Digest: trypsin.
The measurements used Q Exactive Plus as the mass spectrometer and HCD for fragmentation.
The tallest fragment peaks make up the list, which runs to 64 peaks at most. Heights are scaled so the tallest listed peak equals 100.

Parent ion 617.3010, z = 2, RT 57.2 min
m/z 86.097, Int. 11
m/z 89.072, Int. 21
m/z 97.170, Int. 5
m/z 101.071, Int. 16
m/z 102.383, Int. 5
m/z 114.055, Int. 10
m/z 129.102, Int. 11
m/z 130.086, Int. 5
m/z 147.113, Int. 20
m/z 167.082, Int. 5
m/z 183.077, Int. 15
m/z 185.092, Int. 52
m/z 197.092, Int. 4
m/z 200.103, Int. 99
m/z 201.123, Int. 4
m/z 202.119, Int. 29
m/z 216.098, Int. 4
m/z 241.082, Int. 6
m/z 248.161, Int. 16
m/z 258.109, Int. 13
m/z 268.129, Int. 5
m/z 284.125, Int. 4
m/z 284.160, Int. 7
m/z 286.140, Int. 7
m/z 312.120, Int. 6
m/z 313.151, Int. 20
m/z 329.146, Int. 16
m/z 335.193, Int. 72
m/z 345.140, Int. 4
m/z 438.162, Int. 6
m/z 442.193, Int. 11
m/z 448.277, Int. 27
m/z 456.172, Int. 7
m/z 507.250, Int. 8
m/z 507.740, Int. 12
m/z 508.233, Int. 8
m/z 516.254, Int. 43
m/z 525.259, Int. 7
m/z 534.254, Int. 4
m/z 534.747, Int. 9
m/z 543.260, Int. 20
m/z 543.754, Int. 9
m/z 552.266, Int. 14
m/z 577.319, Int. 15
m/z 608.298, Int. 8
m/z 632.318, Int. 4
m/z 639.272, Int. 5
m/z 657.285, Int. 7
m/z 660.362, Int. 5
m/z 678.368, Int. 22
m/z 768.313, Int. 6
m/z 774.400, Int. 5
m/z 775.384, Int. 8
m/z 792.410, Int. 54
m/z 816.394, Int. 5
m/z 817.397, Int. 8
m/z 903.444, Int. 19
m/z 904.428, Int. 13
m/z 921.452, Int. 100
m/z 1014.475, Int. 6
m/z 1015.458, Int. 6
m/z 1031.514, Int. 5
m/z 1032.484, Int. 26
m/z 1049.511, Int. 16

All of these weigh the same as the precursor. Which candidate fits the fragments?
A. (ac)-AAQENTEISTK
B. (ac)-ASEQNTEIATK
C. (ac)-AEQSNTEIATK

A, (ac)-AAQENTEISTK. Totals of matched b and y ions: 15 for A, 3 for B and 3 for C.

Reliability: 0.99
Fragment ions: 921.452 y_8; 200.103 int(AQ); 335.193 y_3; 792.410 y_7; 185.092 b_2; 516.254 y_9-H2O++; 448.277 y_4; 1032.484 y_9-NH3; 678.368 y_6; 313.151 b_3; 147.113 y_1; 903.444 y_8-H2O; 101.071 imm. Q; 1049.511 y_9; 248.161 y_2; 329.146 int(AQE); 577.319 y_5; 552.266 y_10-NH3++; 904.428 y_8-NH3; 258.109 int(QE); 129.102 y_1-H2O; 86.097 imm. L/I; 442.193 b_4; 114.055 b_1; 775.384 y_7-NH3; 608.298 precursor-H2O++; 525.259 y_9++; 657.285 b_6; 768.313 b_7-H2O; 639.272 b_6-H2O; 660.362 y_6-H2O; 167.082 b_2-H2O; 774.400 y_7-H2O; 130.086 y_1-NH3; 216.098 int(NT); 345.140 int(ENT); 201.123 int(IS)